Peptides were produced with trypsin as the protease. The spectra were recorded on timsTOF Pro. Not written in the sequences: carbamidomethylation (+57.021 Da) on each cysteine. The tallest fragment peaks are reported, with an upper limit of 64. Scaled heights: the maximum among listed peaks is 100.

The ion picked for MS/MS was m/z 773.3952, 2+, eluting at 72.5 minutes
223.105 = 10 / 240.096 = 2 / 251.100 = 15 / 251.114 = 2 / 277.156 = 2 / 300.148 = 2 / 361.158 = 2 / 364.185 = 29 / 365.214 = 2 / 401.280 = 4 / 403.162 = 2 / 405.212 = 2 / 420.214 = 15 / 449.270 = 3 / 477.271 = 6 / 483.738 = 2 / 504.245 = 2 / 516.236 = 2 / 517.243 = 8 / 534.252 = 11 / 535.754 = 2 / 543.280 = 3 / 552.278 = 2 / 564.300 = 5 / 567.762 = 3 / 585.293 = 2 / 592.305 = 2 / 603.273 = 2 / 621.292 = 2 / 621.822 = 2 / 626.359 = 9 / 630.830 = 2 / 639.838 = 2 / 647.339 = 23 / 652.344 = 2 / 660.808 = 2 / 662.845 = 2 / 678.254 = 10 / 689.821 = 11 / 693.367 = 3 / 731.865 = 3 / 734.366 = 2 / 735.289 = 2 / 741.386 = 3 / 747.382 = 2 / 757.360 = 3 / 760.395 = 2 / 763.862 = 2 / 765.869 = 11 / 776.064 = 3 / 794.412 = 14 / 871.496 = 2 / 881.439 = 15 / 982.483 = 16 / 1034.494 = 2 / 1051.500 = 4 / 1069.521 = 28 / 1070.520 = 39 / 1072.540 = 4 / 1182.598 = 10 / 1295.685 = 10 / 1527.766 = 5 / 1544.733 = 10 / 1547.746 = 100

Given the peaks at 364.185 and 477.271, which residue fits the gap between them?
Gap 113.086: leucine or isoleucine (L/I), residue mass 113.084.

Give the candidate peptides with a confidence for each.
SYLLSTSFLNTDGK
How sure: near certain

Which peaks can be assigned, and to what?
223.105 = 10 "a2" / 240.096 = 2 "?" / 251.100 = 15 "b2" / 251.114 = 2 "?" / 277.156 = 2 "int(YL)" / 300.148 = 2 "?" / 361.158 = 2 "?" / 364.185 = 29 "b3" / 365.214 = 2 "?" / 401.280 = 4 "?" / 403.162 = 2 "?" / 405.212 = 2 "?" / 420.214 = 15 "y4" / 449.270 = 3 "?" / 477.271 = 6 "b4" / 483.738 = 2 "?" / 504.245 = 2 "?" / 516.236 = 2 "y5-H2O" / 517.243 = 8 "?" / 534.252 = 11 "y5" / 535.754 = 2 "?" / 543.280 = 3 "?" / 552.278 = 2 "?" / 564.300 = 5 "b5" / 567.762 = 3 "?" / 585.293 = 2 "?" / 592.305 = 2 "?" / 603.273 = 2 "?" / 621.292 = 2 "?" / 621.822 = 2 "?" / 626.359 = 9 "?" / 630.830 = 2 "?" / 639.838 = 2 "y12-NH3 2+" / 647.339 = 23 "y6" / 652.344 = 2 "?" / 660.808 = 2 "?" / 662.845 = 2 "?" / 678.254 = 10 "?" / 689.821 = 11 "?" / 693.367 = 3 "?" / 731.865 = 3 "?" / 734.366 = 2 "b7-H2O" / 735.289 = 2 "?" / 741.386 = 3 "?" / 747.382 = 2 "?" / 757.360 = 3 "?" / 760.395 = 2 "?" / 763.862 = 2 "?" / 765.869 = 11 "?" / 776.064 = 3 "?" / 794.412 = 14 "y7" / 871.496 = 2 "?" / 881.439 = 15 "y8" / 982.483 = 16 "y9" / 1034.494 = 2 "?" / 1051.500 = 4 "y10-H2O" / 1069.521 = 28 "y10" / 1070.520 = 39 "?" / 1072.540 = 4 "?" / 1182.598 = 10 "y11" / 1295.685 = 10 "y12" / 1527.766 = 5 "?" / 1544.733 = 10 "?" / 1547.746 = 100 "?"

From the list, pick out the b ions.
b2, b3, b4 and b5.

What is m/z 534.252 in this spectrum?
Assignment for m/z 534.252: y5, i.e. the last 5 residues (NTDGK), charge 1+.

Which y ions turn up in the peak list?
y4, y5, y6, y7, y8, y9, y10, y11 and y12.

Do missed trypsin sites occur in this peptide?
Zero missed sites.